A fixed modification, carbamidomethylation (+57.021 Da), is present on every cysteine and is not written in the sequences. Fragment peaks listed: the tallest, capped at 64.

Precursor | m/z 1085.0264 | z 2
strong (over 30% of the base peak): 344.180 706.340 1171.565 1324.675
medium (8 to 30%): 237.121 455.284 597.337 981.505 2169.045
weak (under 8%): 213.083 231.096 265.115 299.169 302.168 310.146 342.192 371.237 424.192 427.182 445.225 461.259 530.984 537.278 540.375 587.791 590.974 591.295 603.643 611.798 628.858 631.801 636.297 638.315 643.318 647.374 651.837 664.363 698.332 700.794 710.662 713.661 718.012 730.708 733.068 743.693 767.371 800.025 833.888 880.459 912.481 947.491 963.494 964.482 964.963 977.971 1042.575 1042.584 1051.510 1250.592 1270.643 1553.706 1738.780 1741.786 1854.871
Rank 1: EIPLYNQDLDENQPEPVR, 60%
Matched peaks:
m/z 371.237: y_3+
m/z 597.337: y_5+
m/z 1553.706: y_13+
m/z 2169.045: parent+

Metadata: Species: Cuniculiplasma divulgatum. The sample: strain: S5 (JCM 30642T); material: cells; medium: modified DSMZ medium 88. The proteins underwent trypsin digestion.